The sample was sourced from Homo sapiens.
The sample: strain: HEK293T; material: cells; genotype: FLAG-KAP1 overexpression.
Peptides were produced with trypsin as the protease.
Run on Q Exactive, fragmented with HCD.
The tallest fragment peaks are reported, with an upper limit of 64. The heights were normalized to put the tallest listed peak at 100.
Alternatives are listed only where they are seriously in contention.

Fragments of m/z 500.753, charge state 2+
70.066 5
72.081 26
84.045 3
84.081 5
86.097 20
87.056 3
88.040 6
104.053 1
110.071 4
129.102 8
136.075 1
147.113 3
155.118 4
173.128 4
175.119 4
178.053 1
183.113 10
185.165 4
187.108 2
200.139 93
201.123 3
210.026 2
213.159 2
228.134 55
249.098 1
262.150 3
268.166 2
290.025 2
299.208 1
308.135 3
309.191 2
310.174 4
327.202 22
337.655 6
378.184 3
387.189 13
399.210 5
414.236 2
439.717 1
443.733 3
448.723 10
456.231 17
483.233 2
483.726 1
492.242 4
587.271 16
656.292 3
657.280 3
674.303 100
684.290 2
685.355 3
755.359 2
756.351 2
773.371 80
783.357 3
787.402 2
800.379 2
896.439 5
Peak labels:
m/z 175.119: y1
m/z 262.150: y2
m/z 399.210: y3
m/z 456.231: y4
m/z 587.271: y5
m/z 674.303: y6
m/z 337.655: y6^2
m/z 773.371: y7
m/z 387.189: y7^2
m/z 443.733: y8^2
m/z 228.134: b2
m/z 327.202: b3
m/z 414.236: b4
m/z 656.292: y6-H2O
m/z 657.280: y6-NH3
m/z 755.359: y7-H2O
m/z 756.351: y7-NH3
m/z 378.184: y7-H2O^2
m/z 309.191: b3-H2O
m/z 310.174: b3-NH3
m/z 87.056: a1
m/z 200.139: a2
m/z 299.208: a3
m/z 492.242: precursor-NH3^2
m/z 185.165: int. LV-CO
m/z 187.108: int. VS
m/z 213.159: int. LV
m/z 72.081: Imm-V
m/z 86.097: Imm-L/I
m/z 104.053: Imm-M
m/z 110.071: Imm-H
ID: NLVSMGHSR
Match probability: 99%
PTMs: none
Chemical formula: C40H69N15O13S
Calculated mass: 999.4920 Da
Backbone bonds with an ion: 8 of 8
Source protein: Zinc finger protein 30 (ZNF30, P17039)
Order not fixed by the main ion series: none